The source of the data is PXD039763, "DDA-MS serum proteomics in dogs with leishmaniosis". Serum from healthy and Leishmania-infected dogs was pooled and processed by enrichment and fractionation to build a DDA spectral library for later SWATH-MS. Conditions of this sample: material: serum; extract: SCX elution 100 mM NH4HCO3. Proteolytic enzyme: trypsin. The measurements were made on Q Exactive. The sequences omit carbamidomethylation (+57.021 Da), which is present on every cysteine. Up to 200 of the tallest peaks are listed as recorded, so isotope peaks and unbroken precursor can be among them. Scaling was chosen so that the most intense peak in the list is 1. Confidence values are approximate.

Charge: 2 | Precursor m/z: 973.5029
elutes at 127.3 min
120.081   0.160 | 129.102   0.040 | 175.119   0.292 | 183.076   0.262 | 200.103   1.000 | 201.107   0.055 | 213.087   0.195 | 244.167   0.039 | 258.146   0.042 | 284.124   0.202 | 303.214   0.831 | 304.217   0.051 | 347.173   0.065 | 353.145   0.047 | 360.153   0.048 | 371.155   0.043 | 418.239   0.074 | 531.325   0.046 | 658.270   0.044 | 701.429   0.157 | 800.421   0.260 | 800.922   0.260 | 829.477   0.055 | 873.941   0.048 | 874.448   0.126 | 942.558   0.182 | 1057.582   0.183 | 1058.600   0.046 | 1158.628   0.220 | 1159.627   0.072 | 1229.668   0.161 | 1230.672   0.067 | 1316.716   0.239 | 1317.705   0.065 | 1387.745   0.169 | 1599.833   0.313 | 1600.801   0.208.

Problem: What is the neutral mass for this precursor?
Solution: 1944.991 Da; that is (m/z − 1.00728) times 2.

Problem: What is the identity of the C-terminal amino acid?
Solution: Arginine, R.

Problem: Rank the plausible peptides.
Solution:
* AQFPDASATDLQGLIDKR (almost certain, 99%)

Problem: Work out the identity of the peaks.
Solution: F immonium (120.081), y1 (175.119), b2-NH3 (183.076), b2 (200.103), b2 isotope (201.107), internal PD (213.087), internal PDA (284.124), y2 (303.214), y2 isotope (304.217), b3 (347.173), internal FPD (360.153), internal PDAS (371.155), y3 (418.239), y4 (531.325), y6 (701.429), y15 2+ (800.421), y15 2+ isotope (800.922), y7 (829.477), y16 2+ (873.941), y8 (942.558), y9 (1057.582), y10 (1158.628), y10 isotope (1159.627), y11 (1229.668), y11 isotope (1230.672), y12 (1316.716), y13 (1387.745), y15 (1599.833)

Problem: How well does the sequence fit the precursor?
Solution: From the calculated m/z, 973.5025, an error of +0.4 ppm follows.